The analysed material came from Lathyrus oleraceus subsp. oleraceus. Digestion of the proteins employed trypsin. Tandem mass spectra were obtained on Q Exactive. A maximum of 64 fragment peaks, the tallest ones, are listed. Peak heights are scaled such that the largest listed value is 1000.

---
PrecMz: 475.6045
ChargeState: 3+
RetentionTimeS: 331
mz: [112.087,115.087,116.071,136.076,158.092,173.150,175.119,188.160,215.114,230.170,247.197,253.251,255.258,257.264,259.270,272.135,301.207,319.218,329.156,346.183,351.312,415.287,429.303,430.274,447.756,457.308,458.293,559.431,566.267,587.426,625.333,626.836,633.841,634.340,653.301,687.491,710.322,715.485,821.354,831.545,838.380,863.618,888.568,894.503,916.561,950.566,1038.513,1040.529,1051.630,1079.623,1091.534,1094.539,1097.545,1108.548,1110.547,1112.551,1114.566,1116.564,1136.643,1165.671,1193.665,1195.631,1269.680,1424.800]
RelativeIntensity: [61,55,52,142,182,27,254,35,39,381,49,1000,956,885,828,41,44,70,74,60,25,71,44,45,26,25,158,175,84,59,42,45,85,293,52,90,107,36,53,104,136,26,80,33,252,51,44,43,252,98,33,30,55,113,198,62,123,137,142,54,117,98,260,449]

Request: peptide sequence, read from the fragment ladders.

The precursor at m/z 475.6045, charge 3+, has a neutral mass of 1423.792 Da.

y-ion ladder, read starting at the C-terminus, from H2O plus a proton (19.018):
y1 175.119: +156.101 = R
y ion 346.183: +171.064 = tentatively G + N, order unknown
y ion 566.267: +220.084 = tentatively G + Y, order unknown
y ion 653.301: +87.034 = S
y ion 710.322: +57.021 = G
y ion 838.380: +128.058 = Q
How far from the last y ion to MH+? 586.42 = K(+229.16) with the terminal +229.16

b ions: N-terminus first, starting mass one proton (1.007):
b1 587.426: +586.419 = K(+229.16) with the terminal +229.16
b2 715.485: +128.059 = Q
b ion 916.561: +201.076 = tentatively N + S, order unknown
b ion 1079.623: +163.062 = Y
b ion 1136.643: +57.020 = G
b ion 1193.665: +57.022 = G
From the final b ion to the whole peptide (MH+ minus water): 213.12 = tentatively G + R, or N + V, order unknown

Across the two ladders, b 916.561 to the complement of y 566.267: 57.02 = G
Across the two ladders, b 1193.665 to the complement of y 175.119: 57.02 = G

Result: [+229.1629]-K[+229.1629]QGSGYGGGR, 1423.794 Da (calculated).

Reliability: 0.99
Annotated peaks: y1 175.119, y4 346.183, y6 566.267, y7 653.301, y8 710.322, y9 838.380, b1 587.426, b2 715.485, b4 2+ 430.274, b5 916.561, b6 1079.623, b7 1136.643, b8 1193.665, y1-NH3 158.092, y2-NH3 215.114, y3-NH3 272.135, y4-NH3 329.156, y9-NH3 821.354, a1 559.431, a2 687.491, a5 888.568, a6 1051.630, a8 1165.671, prec 1424.800, immonium R-NH3 112.087, immonium Y 136.076, cleaved tag 230.170